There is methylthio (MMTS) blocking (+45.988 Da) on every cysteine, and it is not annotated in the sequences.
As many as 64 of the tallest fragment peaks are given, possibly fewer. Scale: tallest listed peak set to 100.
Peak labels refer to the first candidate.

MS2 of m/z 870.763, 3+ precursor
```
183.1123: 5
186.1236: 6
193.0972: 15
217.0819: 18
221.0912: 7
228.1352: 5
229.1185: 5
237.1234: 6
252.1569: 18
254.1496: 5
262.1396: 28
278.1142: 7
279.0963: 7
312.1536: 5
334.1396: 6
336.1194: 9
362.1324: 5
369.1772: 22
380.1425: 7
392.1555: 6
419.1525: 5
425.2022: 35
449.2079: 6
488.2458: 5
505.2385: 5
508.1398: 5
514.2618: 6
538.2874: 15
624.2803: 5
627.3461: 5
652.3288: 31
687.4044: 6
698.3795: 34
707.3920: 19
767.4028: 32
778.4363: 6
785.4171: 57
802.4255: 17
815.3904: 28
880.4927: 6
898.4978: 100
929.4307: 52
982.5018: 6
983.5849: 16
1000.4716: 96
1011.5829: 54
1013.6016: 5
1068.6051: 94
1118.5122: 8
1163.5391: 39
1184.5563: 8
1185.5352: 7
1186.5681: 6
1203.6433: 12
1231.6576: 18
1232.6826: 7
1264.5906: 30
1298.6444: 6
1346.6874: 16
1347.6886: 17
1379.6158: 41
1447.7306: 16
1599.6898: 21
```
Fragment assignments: 262.1396 (y2 +DK), 425.2022 (y3 +Y), 538.2874 (y4 +L), 652.3288 (y5 +N), 815.3904 (y6 +Y), 929.4307 (y7 +N), 1000.4716 (y8 +A), 1163.5391 (y9 +Y), 1264.5906 (y10 +T), 1379.6158 (y11 +D), 1599.6898 (y13 +GY), 514.2618 (b4), 627.3461 (b5 +L), 698.3795 (b6 +A), 785.4171 (b7 +S), 898.4978 (b8 +L), 1011.5829 (b9 +L), 1068.6051 (b10 +G), 1231.6576 (b11 +Y), 1346.6874 (b12 +D), 1447.7306 (b13 +T), 624.2803 (y10-NH3++), 767.4028 (b7-H2O), 880.4927 (b8-H2O), 983.5849 (a9), 193.0972 (int GY-CO), 217.0819 (int DT), 221.0912 (int GY), 228.1352 (int NL), 278.1142 (int NY), 279.0963 (int YD), 336.1194 (int GYD), 362.1324 (int YDT-H2O), 380.1425 (int YDT), 392.1555 (int NYN), 505.2385 (int NYNL), 1347.6886 (b12 13C)
Putative peptide: LRDELASLLGYDTYANYNLYDK
How sure: 99%
PTMs: none
Elemental formula: C118H176N28O39
Monoisotopic mass: 2609.2649 Da
Intensity explained: 82%
From protein: Saccharolysin (PRD1, P25375)
Position in protein: 284-305

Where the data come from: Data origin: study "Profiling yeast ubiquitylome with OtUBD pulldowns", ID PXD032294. Taxon: Saccharomyces cerevisiae. The sample: material: whole cell lysate, affinity pulldown eluate; medium: YPD; time: mid-exponential phase. Digestion enzyme: trypsin. Instrument | Q Exactive.